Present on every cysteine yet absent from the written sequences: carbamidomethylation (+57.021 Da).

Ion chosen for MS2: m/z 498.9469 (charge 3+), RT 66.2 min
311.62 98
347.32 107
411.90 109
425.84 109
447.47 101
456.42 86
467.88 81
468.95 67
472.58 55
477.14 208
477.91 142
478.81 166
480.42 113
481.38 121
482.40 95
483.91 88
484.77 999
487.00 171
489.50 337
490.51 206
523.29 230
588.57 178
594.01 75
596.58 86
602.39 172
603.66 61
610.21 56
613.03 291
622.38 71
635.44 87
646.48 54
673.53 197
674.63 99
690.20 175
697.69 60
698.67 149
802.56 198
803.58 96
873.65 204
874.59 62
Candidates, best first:
1. (carb)-VKDHVAEALQTLK (likely, 65%)
2. VK(carb)DHVAEALQTLK (unlikely, 25%)
Source protein: Peroxiredoxin Bcp (ygaF, Q796Y8); Residues: 140-152
Peak labels for the first candidate:
y4: 489.50
y5: 602.39
y6: 673.53
y7: 802.56
y8: 873.65
y9 2+: 487.00
y11 2+: 613.03
b4: 523.29
b5: 622.38
b6 2+: 347.32
b7 2+: 411.90
b8 2+: 447.47
y6 M+1: 674.63
y7 M+1: 803.58
y8 M+1: 874.59

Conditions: Derived from Bacillus subtilis subsp. subtilis str. 168. Conditions of this sample: strain: 168 trp+; material: cells; extract: Lys-C digest; method: LTQ Orbitrap Elite, CID. The data were collected using CID fragmentation. Expect fragment mass errors of up to 0.5 m/z.